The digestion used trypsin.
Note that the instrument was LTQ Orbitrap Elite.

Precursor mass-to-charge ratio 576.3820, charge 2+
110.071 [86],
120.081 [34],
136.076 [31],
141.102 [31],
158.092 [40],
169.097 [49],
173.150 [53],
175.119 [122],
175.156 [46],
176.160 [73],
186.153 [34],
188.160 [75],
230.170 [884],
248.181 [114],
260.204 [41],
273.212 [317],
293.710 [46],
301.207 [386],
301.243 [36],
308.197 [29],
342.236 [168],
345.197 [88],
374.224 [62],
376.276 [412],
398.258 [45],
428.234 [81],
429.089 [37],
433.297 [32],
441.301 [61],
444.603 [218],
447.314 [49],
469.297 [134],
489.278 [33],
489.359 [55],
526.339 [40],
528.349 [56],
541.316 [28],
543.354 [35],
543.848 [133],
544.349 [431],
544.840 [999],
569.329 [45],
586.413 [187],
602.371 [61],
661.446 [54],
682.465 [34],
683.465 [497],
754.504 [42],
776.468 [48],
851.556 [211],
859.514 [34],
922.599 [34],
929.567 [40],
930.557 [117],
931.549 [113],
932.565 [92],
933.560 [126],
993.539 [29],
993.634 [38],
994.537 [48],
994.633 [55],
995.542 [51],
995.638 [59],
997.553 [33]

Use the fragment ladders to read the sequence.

Since the precursor at m/z 576.3820 has charge 2+, its neutral mass is 1150.749 Da.

In the y series, reading runs from the C-terminus and begins at water plus a proton (19.018):
y1 376.276: +357.258 = K(+229.16)
y2 489.359: +113.083 = L/I
y3 586.413: +97.054 = P
y4 683.465: +97.052 = P
y5 754.504: +71.039 = A
y6 851.556: +97.052 = P
Interval from the last y ion to the full peptide (MH+): 300.20 = A with the terminal +229.16

b ladder as read from the N-terminus, with a proton (1.007) as the base:
b1 301.207: +300.200 = A with the terminal +229.16
b2 398.258: +97.051 = P
b3 469.297: +71.039 = A

The sequence assigned to this spectrum is [TMT6plex]-APAPPLK[TMT6plex], and its computed mass is 1150.748 Da. The masses do not tell L from I, so that choice is not read from the ladders.

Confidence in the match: 0.98
Fragment matches: 376.276 -> y1+, 489.359 -> y2+, 586.413 -> y3+, 683.465 -> y4+, 342.236 -> y4++, 754.504 -> y5+, 851.556 -> y6+, 301.207 -> b1+, 398.258 -> b2+, 469.297 -> b3+, 273.212 -> a1+, 441.301 -> a3+, 308.197 -> PPL internal, 230.170 -> intact tag